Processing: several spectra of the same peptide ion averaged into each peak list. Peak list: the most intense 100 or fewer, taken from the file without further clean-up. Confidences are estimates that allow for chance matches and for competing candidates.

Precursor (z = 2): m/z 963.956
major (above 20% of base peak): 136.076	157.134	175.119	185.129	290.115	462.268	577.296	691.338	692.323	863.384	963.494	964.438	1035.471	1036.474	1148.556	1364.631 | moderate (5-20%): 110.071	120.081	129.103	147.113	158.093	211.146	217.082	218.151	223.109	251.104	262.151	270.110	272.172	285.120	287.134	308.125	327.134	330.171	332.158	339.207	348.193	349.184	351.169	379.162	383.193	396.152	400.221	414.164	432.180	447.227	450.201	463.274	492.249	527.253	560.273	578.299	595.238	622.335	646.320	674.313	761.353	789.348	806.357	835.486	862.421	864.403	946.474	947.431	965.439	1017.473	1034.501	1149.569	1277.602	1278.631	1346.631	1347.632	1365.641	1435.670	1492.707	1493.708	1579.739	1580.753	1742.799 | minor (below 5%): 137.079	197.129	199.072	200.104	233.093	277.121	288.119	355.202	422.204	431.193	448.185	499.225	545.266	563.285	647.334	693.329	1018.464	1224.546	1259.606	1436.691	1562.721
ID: AIYSGASEIATGNN[Deamidated]DLSSR
Probability: 60%
Other possibilities: AIYSGASEIATGN[Deamidated]NDLSSR, 35%
The doubt is over which residue is modified.
Source protein: Methyl-accepting chemotaxis protein I (tsr, P02942) | Protein positions: 276-294
Labelled peaks (best match): 136.076 is immonium Y, 137.079 is immonium Y iso1, 157.134 is a(2), 158.093 is y(1)-NH3, 175.119 is y(1), 185.129 is b(2), 199.072 is SE-H2O internal, 217.082 is SE internal, 223.109 is YS-CO internal, 233.093 is YS-H2O internal, 251.104 is YS internal, 262.151 is y(2), 270.110 is ASE-H2O internal, 288.119 is ASE internal, 290.115 is YSG-H2O internal, 308.125 is YSG internal, 330.171 is SEI internal, 332.158 is y(3)-NH3, 348.193 is b(3), 349.184 is y(3), 379.162 is YSGA internal, 462.268 is y(4), 463.274 is y(4) iso1, 492.249 is b(5), 560.273 is y(5)-NH3, 563.285 is b(6), 577.296 is y(5), 578.299 is y(5) iso1, 674.313 is y(6)-H2O, 692.323 is y(6), 693.329 is y(6) iso1, 761.353 is b(8)-H2O, 863.384 is y(8), 1017.473 is y(10)-H2O, 1018.464 is y(10)-H2O iso1, 1035.471 is y(10), 1036.474 is y(10) iso1, 1148.556 is y(11), 1149.569 is y(11) iso1, 1277.602 is y(12), 1346.631 is y(13)-H2O, 1347.632 is y(13)-H2O iso1, 1364.631 is y(13), 1365.641 is y(13) iso1, 1435.670 is y(14), 1436.691 is y(14) iso1, 1579.739 is y(16), 1580.753 is y(16) iso1, 1742.799 is y(17)

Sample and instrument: Species: Escherichia coli. The fragmentation method was HCD.